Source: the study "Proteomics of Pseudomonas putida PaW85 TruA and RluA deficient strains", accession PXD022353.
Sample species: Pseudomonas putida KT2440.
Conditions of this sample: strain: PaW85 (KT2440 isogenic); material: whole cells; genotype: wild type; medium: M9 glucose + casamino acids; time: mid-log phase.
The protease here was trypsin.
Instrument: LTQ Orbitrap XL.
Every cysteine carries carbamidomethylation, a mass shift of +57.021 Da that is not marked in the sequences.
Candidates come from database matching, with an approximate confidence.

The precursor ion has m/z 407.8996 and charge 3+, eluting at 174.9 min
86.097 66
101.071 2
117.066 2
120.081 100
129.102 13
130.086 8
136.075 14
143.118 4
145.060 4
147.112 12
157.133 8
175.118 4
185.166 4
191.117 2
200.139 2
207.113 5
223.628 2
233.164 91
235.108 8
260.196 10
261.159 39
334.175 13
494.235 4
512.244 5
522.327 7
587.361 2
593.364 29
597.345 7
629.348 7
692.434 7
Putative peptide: GSGAGSLVAYVLK
P(correct): 0.99
Elemental formula: C55H92N14O17 | Theoretical neutral mass: 1220.6765 Da | Precursor error: +0.4 ppm | Matched intensity: 40% | Cleavages seen: 6 of 12 | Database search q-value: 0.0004 | Protein: DNA polymerase III subunit alpha (dnaEA, Q88MG5) | Residues: 365-377 | Neutral mass: 1220.677 Da | Residues whose order the peaks leave open: G1-S2, G3-L7, Y10-V11
Peak annotations: [(147.112, "y1"), (260.196, "y2"), (522.327, "y4"), (593.364, "y5"), (692.434, "y6"), (145.060, "b2"), (129.102, "y1-H2O"), (130.086, "y1-NH3"), (512.244, "b7-H2O"), (117.066, "a2"), (334.175, "int. VAY"), (86.097, "immonium L/I"), (136.075, "immonium Y")]